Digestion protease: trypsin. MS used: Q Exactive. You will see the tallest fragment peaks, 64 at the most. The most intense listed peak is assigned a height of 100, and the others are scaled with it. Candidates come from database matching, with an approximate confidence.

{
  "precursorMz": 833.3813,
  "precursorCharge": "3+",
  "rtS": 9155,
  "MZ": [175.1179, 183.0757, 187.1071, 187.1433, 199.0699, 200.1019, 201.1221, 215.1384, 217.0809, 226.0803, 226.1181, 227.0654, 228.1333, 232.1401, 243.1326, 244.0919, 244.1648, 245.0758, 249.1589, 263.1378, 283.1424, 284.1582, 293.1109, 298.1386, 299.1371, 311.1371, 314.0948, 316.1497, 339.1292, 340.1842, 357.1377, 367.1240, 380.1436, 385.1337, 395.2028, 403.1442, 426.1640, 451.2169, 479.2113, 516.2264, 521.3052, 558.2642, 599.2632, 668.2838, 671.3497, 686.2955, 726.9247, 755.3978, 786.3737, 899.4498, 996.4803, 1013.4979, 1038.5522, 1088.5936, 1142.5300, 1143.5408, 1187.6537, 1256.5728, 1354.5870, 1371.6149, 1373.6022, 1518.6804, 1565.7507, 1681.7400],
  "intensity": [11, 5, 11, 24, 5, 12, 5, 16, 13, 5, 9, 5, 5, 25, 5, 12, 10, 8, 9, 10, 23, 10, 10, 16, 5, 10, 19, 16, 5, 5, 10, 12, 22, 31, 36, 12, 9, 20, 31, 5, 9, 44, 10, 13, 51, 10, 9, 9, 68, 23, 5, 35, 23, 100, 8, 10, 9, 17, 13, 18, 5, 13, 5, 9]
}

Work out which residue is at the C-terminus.
Arginine [R].

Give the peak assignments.
175.1179 y1; 187.1433 IT-28 internal; 201.1221 SI internal; 215.1384 IT internal; 217.0809 a2; 226.0803 NE-18 internal; 227.0654 b2-18; 228.1333 NL internal; 232.1401 y2; 244.0919 NE internal; 245.0758 b2; 283.1424 YF-28 internal; 311.1371 YF internal; 314.0948 b3-18; 385.1337 b4-18; 395.2028 y3; 403.1442 b4; 426.1640 YFD internal; 516.2264 b5; 558.2642 y4; 599.2632 b6-18; 671.3497 y5; 686.2955 b7-18; 786.3737 y6; 899.4498 y7; 996.4803 y8-17; 1013.4979 y8; 1142.5300 y9; 1143.5408 y9 iso1; 1256.5728 y10; 1354.5870 y11-17; 1371.6149 y11; 1518.6804 y12; 1681.7400 y13

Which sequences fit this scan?
EDSAITSIYFDNENLDLYYGR, probability 99%